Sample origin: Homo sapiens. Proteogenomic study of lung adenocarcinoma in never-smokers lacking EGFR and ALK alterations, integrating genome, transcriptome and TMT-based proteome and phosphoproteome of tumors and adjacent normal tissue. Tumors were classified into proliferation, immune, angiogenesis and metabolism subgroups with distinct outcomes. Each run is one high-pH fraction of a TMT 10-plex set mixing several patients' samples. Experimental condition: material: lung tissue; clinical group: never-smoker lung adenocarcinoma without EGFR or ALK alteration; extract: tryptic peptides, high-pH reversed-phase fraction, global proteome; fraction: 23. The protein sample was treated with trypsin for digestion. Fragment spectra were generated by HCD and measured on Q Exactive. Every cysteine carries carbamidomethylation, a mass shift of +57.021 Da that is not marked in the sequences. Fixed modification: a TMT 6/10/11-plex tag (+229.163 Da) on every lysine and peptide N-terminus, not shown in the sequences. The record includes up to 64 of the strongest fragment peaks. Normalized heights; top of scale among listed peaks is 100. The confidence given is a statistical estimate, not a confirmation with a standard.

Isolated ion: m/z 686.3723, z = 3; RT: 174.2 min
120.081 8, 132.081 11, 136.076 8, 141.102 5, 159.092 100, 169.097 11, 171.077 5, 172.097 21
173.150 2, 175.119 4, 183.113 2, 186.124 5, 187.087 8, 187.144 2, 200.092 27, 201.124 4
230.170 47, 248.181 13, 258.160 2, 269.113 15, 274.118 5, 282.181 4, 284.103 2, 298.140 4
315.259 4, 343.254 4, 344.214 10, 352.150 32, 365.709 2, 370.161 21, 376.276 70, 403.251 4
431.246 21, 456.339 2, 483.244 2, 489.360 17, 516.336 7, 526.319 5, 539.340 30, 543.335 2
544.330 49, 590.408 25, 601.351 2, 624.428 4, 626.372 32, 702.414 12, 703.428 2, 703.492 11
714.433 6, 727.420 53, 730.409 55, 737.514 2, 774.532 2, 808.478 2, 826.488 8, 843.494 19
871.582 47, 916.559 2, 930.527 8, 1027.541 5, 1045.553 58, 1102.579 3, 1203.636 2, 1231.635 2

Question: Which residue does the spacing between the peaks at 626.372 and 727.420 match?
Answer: Subtraction gives 101.048, which matches the residue mass of threonine (T) (101.048).

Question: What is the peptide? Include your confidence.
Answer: NSLWLSDWVTSYK, probability 0.99

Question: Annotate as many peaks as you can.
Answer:
  159.092 W immonium
  376.276 y1
  1045.553 b7
  730.409 b4
  727.420 y4
  544.330 b3
  230.170 intact tag
  352.150 int TSY
  626.372 y3
  539.340 y2
  431.246 b2
  843.494 b5
  702.414 a4
  344.214 b1
  826.488 y5
  136.076 Y immonium
  930.527 b6
  516.336 a3
  1027.541 b7-H2O
  526.319 b3-H2O
  201.124 int SL
  403.251 a2
  1231.635 b8
  808.478 y5-H2O
  183.113 int SL-H2O
  1203.636 a8

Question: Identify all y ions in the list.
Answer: y1, y2, y3, y4 and y5.

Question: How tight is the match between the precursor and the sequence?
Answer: Since the calculated m/z is 686.3751, the error works out to -4.1 ppm.

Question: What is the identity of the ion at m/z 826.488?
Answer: The ion y5 gives the peak at m/z 826.488; it corresponds to the last 5 residues (VTSYK), charge 1+.

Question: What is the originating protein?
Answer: Inactive carboxypeptidase-like protein X2 (CPXM2, Q8N436), residues 214 to 226.